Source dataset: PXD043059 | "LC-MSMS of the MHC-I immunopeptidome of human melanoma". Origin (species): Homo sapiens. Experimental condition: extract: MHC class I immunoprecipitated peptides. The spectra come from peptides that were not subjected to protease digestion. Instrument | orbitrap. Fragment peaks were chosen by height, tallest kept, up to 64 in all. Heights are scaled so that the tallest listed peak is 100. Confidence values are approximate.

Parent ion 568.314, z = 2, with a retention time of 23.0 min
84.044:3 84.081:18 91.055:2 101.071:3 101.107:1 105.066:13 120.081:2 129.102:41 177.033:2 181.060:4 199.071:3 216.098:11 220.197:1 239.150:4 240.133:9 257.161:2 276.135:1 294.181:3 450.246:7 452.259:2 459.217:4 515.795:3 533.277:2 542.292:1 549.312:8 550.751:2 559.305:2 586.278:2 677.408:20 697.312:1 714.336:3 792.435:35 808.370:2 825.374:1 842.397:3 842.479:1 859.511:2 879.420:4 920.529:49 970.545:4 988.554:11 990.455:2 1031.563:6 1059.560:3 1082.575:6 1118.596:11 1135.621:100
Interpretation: SQKDKVRQF
Estimated probability: 0.99
Mods: none
Monoisotopic mass: 1134.6146 Da
Intensity explained: 67%
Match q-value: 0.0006
Precursor neutral mass: 1134.613 Da
Residues the ladder does not order: S1-Q2
Identified fragments: 450.246 y3+ | 549.312 y4+ | 677.408 y5+ | 792.435 y6+ | 920.529 y7+ | 216.098 b2+ | 459.217 b4+ | 842.479 b7+ | 970.545 b8+ | 276.135 y2-H2O+ | 452.259 y7-NH3++ | 1031.563 y8-NH3+ | 515.795 y8-H2O++ | 199.071 b2-NH3+ | 559.305 precursor-H2O++ | 1135.621 precursor+ | 84.044 imm. Q-NH3 | 84.081 imm. K-NH3 | 101.071 imm. Q | 101.107 imm. K | 120.081 imm. F